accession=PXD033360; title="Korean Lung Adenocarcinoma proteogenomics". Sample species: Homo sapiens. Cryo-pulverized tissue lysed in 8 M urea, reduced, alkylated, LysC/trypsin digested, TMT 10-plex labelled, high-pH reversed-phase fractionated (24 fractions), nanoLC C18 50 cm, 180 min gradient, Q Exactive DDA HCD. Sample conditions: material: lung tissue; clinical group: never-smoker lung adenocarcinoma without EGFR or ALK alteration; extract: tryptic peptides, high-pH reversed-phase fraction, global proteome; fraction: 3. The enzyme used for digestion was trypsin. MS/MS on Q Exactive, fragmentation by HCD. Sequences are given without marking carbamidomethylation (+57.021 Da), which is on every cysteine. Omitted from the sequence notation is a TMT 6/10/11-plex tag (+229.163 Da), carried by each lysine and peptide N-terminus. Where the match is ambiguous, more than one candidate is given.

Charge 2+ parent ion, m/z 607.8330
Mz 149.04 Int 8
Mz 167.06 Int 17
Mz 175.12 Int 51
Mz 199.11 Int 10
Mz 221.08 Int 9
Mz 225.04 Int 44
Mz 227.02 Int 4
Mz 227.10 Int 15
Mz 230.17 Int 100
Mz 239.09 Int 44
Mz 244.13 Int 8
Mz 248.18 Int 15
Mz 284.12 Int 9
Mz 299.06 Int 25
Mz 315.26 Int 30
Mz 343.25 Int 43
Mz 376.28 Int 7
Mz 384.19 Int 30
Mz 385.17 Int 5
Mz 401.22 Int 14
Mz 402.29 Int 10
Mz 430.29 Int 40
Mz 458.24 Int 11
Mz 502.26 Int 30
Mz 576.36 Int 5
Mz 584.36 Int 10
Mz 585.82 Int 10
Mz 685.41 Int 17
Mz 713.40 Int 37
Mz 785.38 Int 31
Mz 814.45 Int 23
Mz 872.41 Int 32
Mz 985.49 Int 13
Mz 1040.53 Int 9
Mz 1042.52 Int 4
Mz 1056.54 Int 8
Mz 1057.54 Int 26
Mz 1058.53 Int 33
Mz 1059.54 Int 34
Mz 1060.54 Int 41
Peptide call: LSPGETPER
Confidence: high, 99%
Mods: only the fixed ones; Molecular formula: C49[13C]4H88N13[15N]O18; Residues whose order the peaks leave open: P3-G4, P7-E8
Labelled peaks: 175.12 [y1]; 199.11 [TP internal]; 227.10 [PE internal]; 230.17 [whole tag]; 284.12 [PGE internal]; 315.26 [a1]; 343.25 [b1]; 384.19 [y3-17]; 385.17 [PGET internal]; 401.22 [y3]; 402.29 [a2]; 430.29 [b2]; 502.26 [y4]; 584.36 [b4]; 685.41 [a5]; 713.40 [b5]; 785.38 [y7]; 814.45 [b6]; 872.41 [y8]